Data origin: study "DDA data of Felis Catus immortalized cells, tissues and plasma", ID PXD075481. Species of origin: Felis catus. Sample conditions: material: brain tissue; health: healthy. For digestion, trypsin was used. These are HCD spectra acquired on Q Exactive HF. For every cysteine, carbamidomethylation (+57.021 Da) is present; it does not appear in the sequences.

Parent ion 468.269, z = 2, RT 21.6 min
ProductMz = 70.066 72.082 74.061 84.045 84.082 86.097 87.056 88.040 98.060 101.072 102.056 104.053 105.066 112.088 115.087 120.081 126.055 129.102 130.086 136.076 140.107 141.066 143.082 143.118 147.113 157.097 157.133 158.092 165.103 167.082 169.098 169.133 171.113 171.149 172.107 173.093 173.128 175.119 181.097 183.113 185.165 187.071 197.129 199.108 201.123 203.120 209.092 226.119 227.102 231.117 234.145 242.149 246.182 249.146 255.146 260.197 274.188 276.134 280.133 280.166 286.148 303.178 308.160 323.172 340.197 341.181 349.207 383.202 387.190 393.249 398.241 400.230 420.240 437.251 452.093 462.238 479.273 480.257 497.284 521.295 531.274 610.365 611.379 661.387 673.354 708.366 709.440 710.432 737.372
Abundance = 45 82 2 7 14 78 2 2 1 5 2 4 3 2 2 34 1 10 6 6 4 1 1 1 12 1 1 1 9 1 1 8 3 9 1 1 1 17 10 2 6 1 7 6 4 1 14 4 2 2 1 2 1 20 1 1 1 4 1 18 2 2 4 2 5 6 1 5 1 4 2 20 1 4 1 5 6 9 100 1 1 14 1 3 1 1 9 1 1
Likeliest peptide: EPVLPPQR - near certain, 99%
Modifications: none | Intensity explained: 66% | Backbone bonds with an ion: 6 of 7 | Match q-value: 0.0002 | Precursor neutral mass: 934.523 Da | Order not fixed by the main ion series: E1-P2
Annotated peaks: 70.07: P immonium | 72.08: V immonium | 84.05: E-H2O immonium | 86.10: L/I immonium | 101.07: Q immonium | 102.06: a1 | 112.09: R-NH3 immonium | 158.09: y1-NH3 | 169.13: internal-PV-CO | 175.12: y1 | 197.13: internal-PV | 199.11: a2 | 209.09: b2-H2O | 226.12: internal-PQ | 227.10: b2 | 249.15: y4(2+) | 286.15: y2-NH3 | 303.18: y2 | 308.16: b3-H2O | 323.17: internal-PPQ | 383.20: y3-NH3 | 400.23: y3 | 479.27: y4-H2O | 480.26: y4-NH3 | 497.28: y4 | 610.37: y5 | 709.44: y6